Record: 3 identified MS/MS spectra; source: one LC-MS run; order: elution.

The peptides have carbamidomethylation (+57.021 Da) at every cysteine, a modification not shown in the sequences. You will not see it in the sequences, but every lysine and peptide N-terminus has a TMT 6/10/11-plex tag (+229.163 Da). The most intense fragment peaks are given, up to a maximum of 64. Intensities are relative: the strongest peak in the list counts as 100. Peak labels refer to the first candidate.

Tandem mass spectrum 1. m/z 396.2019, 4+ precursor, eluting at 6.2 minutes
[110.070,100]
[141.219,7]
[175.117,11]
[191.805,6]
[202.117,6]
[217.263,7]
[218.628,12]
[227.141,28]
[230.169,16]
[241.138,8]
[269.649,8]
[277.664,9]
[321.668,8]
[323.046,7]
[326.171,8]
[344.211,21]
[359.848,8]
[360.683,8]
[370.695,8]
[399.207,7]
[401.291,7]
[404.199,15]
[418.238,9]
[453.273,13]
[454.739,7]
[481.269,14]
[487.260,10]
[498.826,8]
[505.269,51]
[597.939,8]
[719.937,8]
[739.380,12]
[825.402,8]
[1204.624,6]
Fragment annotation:
y1 175.117
y4 418.238
y5 505.269
y6(2+) 321.668
y7 739.380
b1 344.211
b2 481.269
b2(2+) 241.138
b8(3+) 359.848
y5-18 487.260
b4-18(2+) 326.171
b6-18 825.402
a2 453.273
imm(H) 110.070
intact tag 230.169
Candidate sequences:
  NHTSSSPHSGVSR (90%)

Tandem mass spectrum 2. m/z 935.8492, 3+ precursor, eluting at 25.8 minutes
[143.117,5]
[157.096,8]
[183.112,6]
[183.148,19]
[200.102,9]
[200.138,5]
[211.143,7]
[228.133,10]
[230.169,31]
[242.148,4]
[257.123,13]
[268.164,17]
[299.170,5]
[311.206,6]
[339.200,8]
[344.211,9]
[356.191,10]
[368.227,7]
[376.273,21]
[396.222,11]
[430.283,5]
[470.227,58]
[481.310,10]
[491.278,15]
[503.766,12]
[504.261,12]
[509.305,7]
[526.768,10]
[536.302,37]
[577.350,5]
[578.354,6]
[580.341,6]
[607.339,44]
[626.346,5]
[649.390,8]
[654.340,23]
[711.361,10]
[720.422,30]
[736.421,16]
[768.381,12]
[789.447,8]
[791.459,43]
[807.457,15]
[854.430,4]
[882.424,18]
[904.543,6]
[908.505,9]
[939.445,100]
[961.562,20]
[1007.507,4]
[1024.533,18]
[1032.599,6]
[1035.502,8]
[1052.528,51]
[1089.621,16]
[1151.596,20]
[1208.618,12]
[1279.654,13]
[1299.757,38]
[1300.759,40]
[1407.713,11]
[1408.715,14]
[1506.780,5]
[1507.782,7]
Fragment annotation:
y1 376.273
y2 536.302
y3 607.339
y4 720.422
y5 791.459
y6 904.543
y7 961.562
y8 1032.599
y9 1089.621
y11 1299.757
b1 344.211
b2 491.278
b3 654.340
b4 711.361
b5 768.381
b6 882.424
b7 939.445
b8 1052.528
b9 1151.596
b10 1208.618
b11 1279.654
b12 1407.713
b13 1506.780
b8-17 1035.502
a3 626.346
a6 854.430
a8 1024.533
VG internal 157.096
PL-28 internal 183.148
AQ internal 200.102
QV-28 internal 200.138
PL internal 211.143
QV internal 228.133
LGA internal 242.148
GAQ internal 257.123
PLG internal 268.164
AQV internal 299.170
PLGA internal 339.200
VGAQ internal 356.191
AQVP internal 396.222
PLGAGI internal 509.305
intact tag 230.169
y11 13C 1300.759
b12 13C 1408.715
b13 13C 1507.782
Candidate sequences:
  NFYGGNGIVGAQVPLGAGIALACK (99%)

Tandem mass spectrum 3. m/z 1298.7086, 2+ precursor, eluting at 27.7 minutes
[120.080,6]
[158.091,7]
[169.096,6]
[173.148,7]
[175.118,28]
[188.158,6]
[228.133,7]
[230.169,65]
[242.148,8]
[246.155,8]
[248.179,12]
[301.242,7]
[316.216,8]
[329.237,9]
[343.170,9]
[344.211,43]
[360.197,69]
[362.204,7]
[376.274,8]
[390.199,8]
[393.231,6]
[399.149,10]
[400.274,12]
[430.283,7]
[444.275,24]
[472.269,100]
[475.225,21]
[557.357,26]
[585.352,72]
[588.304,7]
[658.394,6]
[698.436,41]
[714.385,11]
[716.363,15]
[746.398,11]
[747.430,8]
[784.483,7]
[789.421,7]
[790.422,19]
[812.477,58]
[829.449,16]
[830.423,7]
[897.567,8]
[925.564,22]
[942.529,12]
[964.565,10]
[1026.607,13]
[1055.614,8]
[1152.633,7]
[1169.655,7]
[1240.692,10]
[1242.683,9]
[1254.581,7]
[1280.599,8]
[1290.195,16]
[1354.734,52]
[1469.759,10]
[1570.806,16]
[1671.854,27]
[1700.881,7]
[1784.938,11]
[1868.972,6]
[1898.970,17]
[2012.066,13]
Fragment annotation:
y1 175.118
y2 246.155
y3 360.197
y4 475.225
y5 588.304
y6 716.363
y7 829.449
y8 942.529
y9 1055.614
y10 1169.655
y11 1240.692
y12 1354.734
y13 1469.759
y14 1570.806
y15 1671.854
y16 1784.938
y17 1898.970
y18 2012.066
b1 344.211
b2 472.269
b3 585.352
b4 698.436
b5 812.477
b6 925.564
b7 1026.607
b9 1242.683
y1-17 158.091
y3-17 343.170
y10-17 1152.633
a1 316.216
a2 444.275
a3 557.357
a5 784.483
a6 897.567
p-17(2+) 1290.195
LN internal 228.133
QI internal 242.148
intact tag 230.169
Candidate sequences:
  NQILNLTTDNANILLQIDNAR (99%)

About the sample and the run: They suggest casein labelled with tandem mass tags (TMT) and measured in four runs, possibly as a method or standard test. Protein digestion was performed with trypsin. For these spectra the fragmentation method was HCD.